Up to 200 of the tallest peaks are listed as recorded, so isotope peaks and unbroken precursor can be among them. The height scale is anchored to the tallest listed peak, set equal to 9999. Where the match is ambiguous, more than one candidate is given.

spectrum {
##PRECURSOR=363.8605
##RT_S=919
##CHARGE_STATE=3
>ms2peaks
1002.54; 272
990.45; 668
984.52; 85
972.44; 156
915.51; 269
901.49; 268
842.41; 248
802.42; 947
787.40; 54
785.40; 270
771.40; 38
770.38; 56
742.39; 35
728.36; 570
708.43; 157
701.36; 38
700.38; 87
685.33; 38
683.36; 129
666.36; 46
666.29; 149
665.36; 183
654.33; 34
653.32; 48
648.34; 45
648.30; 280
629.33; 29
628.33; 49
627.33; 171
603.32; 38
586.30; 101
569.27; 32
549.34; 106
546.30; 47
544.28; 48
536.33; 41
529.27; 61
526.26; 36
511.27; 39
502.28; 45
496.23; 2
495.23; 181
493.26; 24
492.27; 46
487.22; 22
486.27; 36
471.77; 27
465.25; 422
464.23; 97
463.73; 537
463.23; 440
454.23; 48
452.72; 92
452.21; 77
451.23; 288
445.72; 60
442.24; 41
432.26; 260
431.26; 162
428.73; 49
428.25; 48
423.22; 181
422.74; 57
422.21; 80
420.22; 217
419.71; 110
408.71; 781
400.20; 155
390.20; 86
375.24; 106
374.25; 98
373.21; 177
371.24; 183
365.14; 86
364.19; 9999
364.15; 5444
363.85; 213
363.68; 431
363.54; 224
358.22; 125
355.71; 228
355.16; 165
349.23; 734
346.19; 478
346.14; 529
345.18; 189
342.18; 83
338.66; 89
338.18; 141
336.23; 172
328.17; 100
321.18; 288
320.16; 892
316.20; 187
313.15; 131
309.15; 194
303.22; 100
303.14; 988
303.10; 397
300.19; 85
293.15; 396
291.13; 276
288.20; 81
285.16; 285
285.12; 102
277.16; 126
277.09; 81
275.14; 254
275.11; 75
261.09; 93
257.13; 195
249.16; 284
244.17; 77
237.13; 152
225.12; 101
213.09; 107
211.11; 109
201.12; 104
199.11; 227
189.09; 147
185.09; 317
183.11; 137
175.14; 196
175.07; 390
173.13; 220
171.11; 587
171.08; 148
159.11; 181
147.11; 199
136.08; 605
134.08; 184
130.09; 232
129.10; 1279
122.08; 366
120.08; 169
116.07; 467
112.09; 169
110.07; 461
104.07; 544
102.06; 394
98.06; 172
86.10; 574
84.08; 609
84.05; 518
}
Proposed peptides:
1. SSKSPGNGSLR [90%]
PTMs: none
Elemental formula: C43H76N16O17
Monoisotopic mass: 1088.5574 Da
Bonds covered: 9 of 10
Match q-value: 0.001
Protein match: ETS translocation variant 4 (ETV4, P43268)
Organism: Homo sapiens
Neutral mass: 1088.560 Da
Residues whose order the peaks leave open: L10-R11
Interpreted peaks: 84.08 immonium K-NH3, 86.10 immonium L/I, 112.09 immonium R-NH3, 175.07 b2, 285.16 b3-H2O, 288.20 y2, 342.18 y7-NH3²⁺, 375.24 y3, 390.20 b4, 432.26 y4, 493.26 y10-NH3²⁺, 526.26 b6-H2O, 529.27 y5-NH3, 544.28 b6, 546.30 y5, 586.30 y6-NH3, 603.32 y6, 683.36 y7-NH3, 700.38 y7, 770.38 y8-NH3, 787.40 y8, 915.51 y9, 984.52 y10-H2O, 1002.54 y10

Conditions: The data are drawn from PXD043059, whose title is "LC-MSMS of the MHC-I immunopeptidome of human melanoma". The sample comes from Homo sapiens. Sample conditions: extract: MHC class I immunoprecipitated peptides. Prep note: protease digestion skipped. Acquisition was done on orbitrap.